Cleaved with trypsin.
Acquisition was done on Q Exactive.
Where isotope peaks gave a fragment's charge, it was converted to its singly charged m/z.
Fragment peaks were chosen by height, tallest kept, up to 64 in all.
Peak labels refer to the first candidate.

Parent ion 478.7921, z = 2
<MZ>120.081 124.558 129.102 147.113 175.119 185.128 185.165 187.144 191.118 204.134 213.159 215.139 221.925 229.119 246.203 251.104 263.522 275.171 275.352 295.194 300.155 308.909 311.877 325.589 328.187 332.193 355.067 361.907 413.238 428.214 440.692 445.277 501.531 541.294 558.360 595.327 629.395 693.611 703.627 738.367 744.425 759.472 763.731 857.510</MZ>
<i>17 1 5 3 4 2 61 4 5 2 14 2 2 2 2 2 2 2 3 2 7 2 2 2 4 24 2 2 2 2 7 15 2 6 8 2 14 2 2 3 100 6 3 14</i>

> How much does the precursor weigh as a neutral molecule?
A neutral mass of 955.570 Da follows from (m/z − 1.00728) × 2.

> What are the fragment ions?
y1 +K 147.113, y2 +G 204.134, y3 +A 275.171, y4 +G 332.193, y5 +L 445.277, y6 +L 558.360, y7 +A 629.395, y8 +D 744.425, y9 +L 857.510, b2 +VL 213.159, b3 +D 328.187, y1-H2O 129.102, a2 185.165, AL internal 185.128, LD internal 229.119, LDA internal 300.155, LDAL internal 413.238

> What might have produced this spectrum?
VLDALLGAGK - 0.99

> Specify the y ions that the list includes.
y1, y2, y3, y4, y5, y6, y7, y8 and y9.

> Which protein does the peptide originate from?
Large ribosomal subunit protein mL102 (rPPR5) (At2g37230, Q9ZUU3), residues 688 to 697 (not unique: other genes encoding it, 2).